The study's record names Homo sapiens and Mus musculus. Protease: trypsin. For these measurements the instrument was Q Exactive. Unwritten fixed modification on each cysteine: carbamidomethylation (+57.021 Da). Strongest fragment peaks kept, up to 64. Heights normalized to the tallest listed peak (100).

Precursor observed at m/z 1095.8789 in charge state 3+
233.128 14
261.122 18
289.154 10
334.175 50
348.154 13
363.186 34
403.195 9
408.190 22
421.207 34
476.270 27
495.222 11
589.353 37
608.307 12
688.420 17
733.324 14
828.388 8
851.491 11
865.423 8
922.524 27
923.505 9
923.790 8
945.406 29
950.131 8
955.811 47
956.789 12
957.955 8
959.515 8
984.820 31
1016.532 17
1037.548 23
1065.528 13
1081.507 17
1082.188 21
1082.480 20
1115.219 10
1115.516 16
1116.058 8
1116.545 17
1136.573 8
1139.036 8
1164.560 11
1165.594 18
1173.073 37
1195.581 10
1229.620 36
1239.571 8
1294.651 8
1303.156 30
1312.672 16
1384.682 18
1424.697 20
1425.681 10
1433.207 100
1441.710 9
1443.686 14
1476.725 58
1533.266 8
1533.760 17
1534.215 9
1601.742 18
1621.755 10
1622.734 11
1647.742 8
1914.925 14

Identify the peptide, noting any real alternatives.
GYISPYFINTSKGQKCEFQDAYVLLSEK
Est. probability: 99%

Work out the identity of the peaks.
233.128 -> internal PY-CO | 261.122 -> internal PY | 334.175 -> b3 | 348.154 -> internal SPY | 363.186 -> y3 | 403.195 -> b4-H2O | 408.190 -> internal PYF | 421.207 -> b4 | 476.270 -> y4 | 495.222 -> internal SPYF | 589.353 -> y5 | 688.420 -> y6 | 828.388 -> b7 | 851.491 -> y7 | 865.423 -> y14++ | 922.524 -> y8 | 957.955 -> y16++ | 984.820 -> y25+++ | 1037.548 -> y9 | 1065.528 -> y18++ | 1116.058 -> y19++ | 1164.560 -> y20-NH3++ | 1165.594 -> y10 | 1173.073 -> y20++ | 1229.620 -> y21++ | 1294.651 -> y11-H2O | 1303.156 -> y22++ | 1312.672 -> y11 | 1384.682 -> y23++ | 1424.697 -> y12-NH3 | 1433.207 -> y24++ | 1441.710 -> y12 | 1476.725 -> y25++ | 1533.266 -> y26++ | 1533.760 -> y26++ iso1 | 1601.742 -> y13 | 1914.925 -> y16